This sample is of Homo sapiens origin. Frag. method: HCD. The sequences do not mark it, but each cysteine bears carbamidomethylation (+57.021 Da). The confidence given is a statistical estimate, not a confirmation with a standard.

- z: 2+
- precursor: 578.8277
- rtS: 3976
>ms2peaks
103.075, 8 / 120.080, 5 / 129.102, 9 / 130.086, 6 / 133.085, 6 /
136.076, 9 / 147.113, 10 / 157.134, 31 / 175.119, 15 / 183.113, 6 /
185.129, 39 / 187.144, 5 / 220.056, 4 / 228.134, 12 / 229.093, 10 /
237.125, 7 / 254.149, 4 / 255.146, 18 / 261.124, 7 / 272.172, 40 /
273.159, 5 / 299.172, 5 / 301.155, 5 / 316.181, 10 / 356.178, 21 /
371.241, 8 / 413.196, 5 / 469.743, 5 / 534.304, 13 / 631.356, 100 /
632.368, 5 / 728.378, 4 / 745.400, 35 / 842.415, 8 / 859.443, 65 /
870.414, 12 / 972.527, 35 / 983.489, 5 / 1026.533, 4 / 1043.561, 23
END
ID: IAINNPYVPR, probability 99%
Elemental formula: C53H85N15O14 | Backbone bonds with an ion: 9 of 9 | From protein: Kappa-casein (CSN3, P07498) | Residues: 69-78 | Observed mass: 1155.641 Da | Residues the ladder does not order: none
Peak assignments:
* 136.08 = imm. Y
* 157.13 = a2+
* 175.12 = y1+
* 185.13 = b2+
* 228.13 = internal IN
* 229.09 = internal NN
* 255.15 = y2-NH3+
* 261.12 = internal PY
* 272.17 = y2+
* 299.17 = internal AIN
* 316.18 = y5++
* 371.24 = y3+
* 534.30 = y4+
* 631.36 = y5+
* 728.38 = y6-NH3+
* 745.40 = y6+
* 842.42 = y7-NH3+
* 859.44 = y7+
* 972.53 = y8+
* 1026.53 = y9-NH3+
* 1043.56 = y9+